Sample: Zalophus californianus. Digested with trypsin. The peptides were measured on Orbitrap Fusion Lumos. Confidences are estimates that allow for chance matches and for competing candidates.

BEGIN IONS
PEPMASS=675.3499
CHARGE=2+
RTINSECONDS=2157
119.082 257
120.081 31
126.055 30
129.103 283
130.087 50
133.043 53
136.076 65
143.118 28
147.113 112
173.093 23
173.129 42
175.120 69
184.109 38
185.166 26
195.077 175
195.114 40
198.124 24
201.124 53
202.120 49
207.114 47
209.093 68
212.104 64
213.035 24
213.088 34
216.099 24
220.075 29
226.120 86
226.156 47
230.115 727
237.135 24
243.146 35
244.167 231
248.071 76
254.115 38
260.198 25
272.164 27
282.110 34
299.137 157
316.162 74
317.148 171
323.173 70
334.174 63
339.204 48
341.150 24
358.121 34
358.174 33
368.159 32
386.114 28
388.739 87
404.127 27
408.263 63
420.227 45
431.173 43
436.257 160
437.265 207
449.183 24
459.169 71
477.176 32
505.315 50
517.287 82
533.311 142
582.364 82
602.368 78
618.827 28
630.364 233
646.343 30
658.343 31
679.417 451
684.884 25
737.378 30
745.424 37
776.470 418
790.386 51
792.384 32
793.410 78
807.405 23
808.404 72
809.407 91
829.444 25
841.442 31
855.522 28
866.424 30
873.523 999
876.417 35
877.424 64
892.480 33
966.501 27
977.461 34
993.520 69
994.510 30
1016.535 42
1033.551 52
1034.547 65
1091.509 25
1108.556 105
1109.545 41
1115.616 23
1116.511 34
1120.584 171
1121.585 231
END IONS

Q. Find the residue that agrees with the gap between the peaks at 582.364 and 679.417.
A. The two peaks differ by 97.053; this matches proline (P), residue mass 97.053.

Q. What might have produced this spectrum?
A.
1. TQSC[Carbamidomethyl]PPPPQIPK [99%]

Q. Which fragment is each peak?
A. 129.103 y1-H2O+, 130.087 y1-NH3+, 133.043 C(cam) immonium, 147.113 y1+, 195.114 int(PP), 198.124 int(PQ-CO), 202.120 a2+, 212.104 b2-H2O+, 213.088 b2-NH3+, 216.099 int(QS), 220.075 int(SC[Carbamidomethyl]-CO), 226.120 int(PQ), 226.156 y2-H2O+, 230.115 b2+, 244.167 y2+, 248.071 int(SC[Carbamidomethyl]), 299.137 b3-H2O+, 317.148 b3+, 323.173 int(PPQ), 339.204 int(PQI), 388.739 y7++, 420.227 int(PPPQ), 436.257 int(PPQI), 437.265 y8++, 449.183 a4+, 459.169 b4-H2O+, 477.176 b4+, 533.311 int(PPPQI), 582.364 y5+, 630.364 int(PPPPQI), 679.417 y6+, 776.470 y7+, 873.523 y8+, 1016.535 y9-NH3+, 1033.551 y9+, 1034.547 y9+ isotope, 1120.584 y10+, 1121.585 y10+ isotope

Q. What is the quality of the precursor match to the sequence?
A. From the calculated m/z, 675.3477, an error of +3.2 ppm follows.

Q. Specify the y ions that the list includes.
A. y1, y2, y5, y6, y7, y8, y9 and y10.

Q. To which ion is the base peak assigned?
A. m/z 873.523 = y8+; the last 8 residues (PPPPQIPK), charge 1+.

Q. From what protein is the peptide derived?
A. Complement factor H isoform X1 (CFH, A0A6P9ETT6), residues 520 to 531.